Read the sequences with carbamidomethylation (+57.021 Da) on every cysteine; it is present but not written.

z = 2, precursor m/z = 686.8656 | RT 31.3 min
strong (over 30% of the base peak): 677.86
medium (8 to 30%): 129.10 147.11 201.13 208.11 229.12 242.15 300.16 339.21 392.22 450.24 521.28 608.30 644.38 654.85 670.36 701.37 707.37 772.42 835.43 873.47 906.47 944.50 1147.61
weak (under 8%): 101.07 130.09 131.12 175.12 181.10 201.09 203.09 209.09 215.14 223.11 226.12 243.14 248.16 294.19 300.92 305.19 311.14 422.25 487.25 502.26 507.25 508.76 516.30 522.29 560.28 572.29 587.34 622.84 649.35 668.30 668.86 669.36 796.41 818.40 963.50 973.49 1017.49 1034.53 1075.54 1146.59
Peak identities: 147.11 y1 +K | 248.16 y2 +T | 305.19 y3 +G | 392.22 y4 +S | 507.25 y5 +D | 608.30 y6 +T | 707.37 y7 +V | 835.43 y8 +Q | 906.47 y9 +A | 1034.53 y10 +Q | 1147.61 y11 +L | 622.84 y12++ +P | 226.12 b2 +QP | 339.21 b3 +L | 129.10 y1-H2O | 130.09 y1-NH3 | 818.40 y8-NH3 | 1017.49 y10-NH3 | 508.76 y10-H2O++ | 208.11 b2-H2O | 209.09 b2-NH3 | 450.24 b4-NH3 | 521.28 b5-NH3 | 963.50 b9-H2O | 101.07 a1 | 677.86 precursor-H2O++ | 201.13 internal-VT | 242.15 internal-LQ
ID: QPLQAQVTDSGTK
Assignment confidence: near certain
Alternative assignments: n/a
Modified residues: none
Chemical formula: C57H97N17O22
Intensity explained: 60%
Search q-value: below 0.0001
Source protein: Multidrug ABC transporter ATP-binding protein (CKN69_00135, A0A7Z8D0Y3)
Protein positions: 554-566
Neutral mass: 1371.717 Da
Stretches of unproven order: none
Likely interfering peptide: VEAMATANANQVR (2+, m/z 687.85): 175.12 y1 | 229.12 b2 | 300.16 b3 | 516.30 y4 | 587.34 y5 | 701.37 y6 | 772.42 y7 | 873.47 y8 | 944.50 y9 | 1075.54 y10 | 1146.59 y11

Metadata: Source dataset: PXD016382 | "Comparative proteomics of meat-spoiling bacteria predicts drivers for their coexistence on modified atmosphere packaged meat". Recorded for this sample: material: bacterial cells; medium: meat simulation medium; time: exponential growth phase. The proteins were cleaved with trypsin. Mass spectrometer Q Exactive HF-X, fragmentation HCD.